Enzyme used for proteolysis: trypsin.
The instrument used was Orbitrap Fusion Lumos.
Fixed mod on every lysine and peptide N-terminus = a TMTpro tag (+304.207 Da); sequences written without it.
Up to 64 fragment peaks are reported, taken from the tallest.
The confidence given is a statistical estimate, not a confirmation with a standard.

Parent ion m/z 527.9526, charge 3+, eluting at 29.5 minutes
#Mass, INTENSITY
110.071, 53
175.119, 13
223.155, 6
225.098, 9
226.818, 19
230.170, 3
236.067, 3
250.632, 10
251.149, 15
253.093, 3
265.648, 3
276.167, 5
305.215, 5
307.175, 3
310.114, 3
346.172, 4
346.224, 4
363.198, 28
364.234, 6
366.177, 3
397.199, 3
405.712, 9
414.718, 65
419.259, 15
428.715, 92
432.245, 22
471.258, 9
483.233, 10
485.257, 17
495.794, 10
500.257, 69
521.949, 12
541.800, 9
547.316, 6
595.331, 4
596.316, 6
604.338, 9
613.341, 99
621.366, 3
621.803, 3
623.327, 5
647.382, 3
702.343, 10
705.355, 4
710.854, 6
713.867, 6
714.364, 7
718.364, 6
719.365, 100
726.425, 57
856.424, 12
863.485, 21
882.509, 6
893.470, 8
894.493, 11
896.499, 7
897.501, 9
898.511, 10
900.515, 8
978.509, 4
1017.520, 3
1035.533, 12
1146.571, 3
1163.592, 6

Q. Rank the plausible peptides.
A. NQGDHLLHSTR
Confidence: 0.99
Competing matches: none in contention

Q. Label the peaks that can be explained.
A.
* 175.119 = y1
* 276.167 = y2
* 363.198 = y3
* 500.257 = y4
* 250.632 = y4++
* 613.341 = y5
* 307.175 = y5++
* 726.425 = y6
* 863.485 = y7
* 432.245 = y7++
* 978.509 = y8
* 1035.533 = y9
* 1163.592 = y10
* 419.259 = b1
* 547.316 = b2
* 604.338 = b3
* 719.365 = b4
* 856.424 = b5
* 428.715 = b5++
* 485.257 = b6++
* 541.800 = b7++
* 346.172 = y3-NH3
* 483.233 = y4-NH3
* 595.331 = y5-H2O
* 596.316 = y5-NH3
* 1017.520 = y9-H2O
* 1146.571 = y10-NH3
* 702.343 = b4-NH3
* 521.949 = p-H2O+++
* 223.155 = HL-CO internal
* 225.098 = HS internal
* 251.149 = HL internal
* 253.093 = DH internal
* 310.114 = GDH internal
* 364.234 = HLL internal
* 366.177 = DHL internal
* 110.071 = imm H
* 305.215 = cleaved tag

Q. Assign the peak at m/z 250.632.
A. The identity of the m/z 250.632 peak is y4++: the last 4 residues (HSTR), charge 2+.

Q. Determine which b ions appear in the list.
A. b1, b2, b3, b4, b5, b6 and b7.

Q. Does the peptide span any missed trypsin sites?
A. No site was missed.

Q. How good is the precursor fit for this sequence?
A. Error in ppm: +1.0 (calculated m/z 527.9521).